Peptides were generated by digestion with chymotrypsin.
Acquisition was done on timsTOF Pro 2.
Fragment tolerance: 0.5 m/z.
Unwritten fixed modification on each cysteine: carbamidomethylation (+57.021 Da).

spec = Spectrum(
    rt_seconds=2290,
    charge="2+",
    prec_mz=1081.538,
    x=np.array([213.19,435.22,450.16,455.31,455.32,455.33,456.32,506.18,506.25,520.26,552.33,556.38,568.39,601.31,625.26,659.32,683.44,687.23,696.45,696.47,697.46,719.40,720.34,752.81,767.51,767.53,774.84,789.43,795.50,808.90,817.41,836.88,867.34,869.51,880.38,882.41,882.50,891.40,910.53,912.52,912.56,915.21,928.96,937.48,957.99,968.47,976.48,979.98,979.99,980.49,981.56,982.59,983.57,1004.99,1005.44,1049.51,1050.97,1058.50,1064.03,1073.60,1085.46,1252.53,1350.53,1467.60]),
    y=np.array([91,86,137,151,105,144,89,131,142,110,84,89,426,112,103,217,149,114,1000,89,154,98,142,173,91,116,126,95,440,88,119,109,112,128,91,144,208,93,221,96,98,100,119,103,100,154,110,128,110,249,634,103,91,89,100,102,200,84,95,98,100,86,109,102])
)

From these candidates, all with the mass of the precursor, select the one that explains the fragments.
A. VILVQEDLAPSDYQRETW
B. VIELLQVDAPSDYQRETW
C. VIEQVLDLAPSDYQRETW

Chosen: B (VIELLQVDAPSDYQRETW). b and y ions matched in the spectrum: 11 for A, 13 for B and 10 for C.

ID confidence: very high, 99%
Peaks accounted for: 213.19 = b2; 435.22 = y3; 455.31 = b4; 568.39 = b5; 696.45 = b6; 719.40 = y5; 767.53 = a7; 795.50 = b7; 882.41 = y6; 910.53 = b8; 981.56 = b9; 982.59 = b9 13C; 1252.53 = y10; 1350.53 = y11-NH3